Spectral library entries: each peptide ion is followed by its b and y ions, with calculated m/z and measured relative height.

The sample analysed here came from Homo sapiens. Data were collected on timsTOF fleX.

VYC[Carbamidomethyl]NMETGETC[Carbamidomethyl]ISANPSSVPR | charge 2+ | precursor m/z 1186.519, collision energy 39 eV
272.1717: 100 y2+; 642.3569: 95 y6+; 668.2531: 30 b5+; 756.3999: 77 y7+; 827.4370: 56 y8+; 914.4690: 100 y9+
1288.6315: 57 y12+

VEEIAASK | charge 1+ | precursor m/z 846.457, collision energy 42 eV
305.1819: 48 y3+; 358.1609: 80 b3+; 376.2191: 100 y4+; 471.2449: 63 b4+; 489.3031: 76 y5+; 542.2820: 47 b5+
613.3192: 44 b6+; 618.3457: 54 y6+; 700.3512: 55 b7+

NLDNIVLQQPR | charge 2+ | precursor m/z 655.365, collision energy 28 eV
343.1612: 100 b3+; 400.2303: 51 y3+; 457.2041: 97 b4+; 528.2889: 51 y4+; 570.2882: 58 b5+; 641.3729: 100 y5+
669.3566: 53 b6+; 740.4413: 91 y6+; 782.4407: 40 b7+; 853.5254: 53 y7+; 967.5684: 29 y8+; 1082.5953: 22 y9+

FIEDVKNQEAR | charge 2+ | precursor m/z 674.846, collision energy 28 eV
390.2024: 100 b3+; 604.2977: 85 b5+; 745.3951: 33 y6+; 844.4636: 67 y7+; 1088.5331: 14 y9+

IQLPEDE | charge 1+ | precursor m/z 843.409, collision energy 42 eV
263.0874: 15 y2+; 355.2340: 20 b3+; 452.2867: 16 b4+; 489.1827: 100 y4+; 581.3293: 13 b5+; 602.2668: 42 y5+
696.3563: 25 b6+; 730.3254: 10 y6+

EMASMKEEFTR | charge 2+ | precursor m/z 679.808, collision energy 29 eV
419.1595: 93 b4+; 550.2000: 12 b5+; 552.2776: 26 y4+; 678.2949: 73 b6+; 681.3203: 100 y5+; 809.4152: 55 y6+
936.3801: 51 b8+; 940.4557: 82 y7+; 1027.4877: 58 y8+; 1083.4485: 72 b9+; 1098.5248: 72 y9+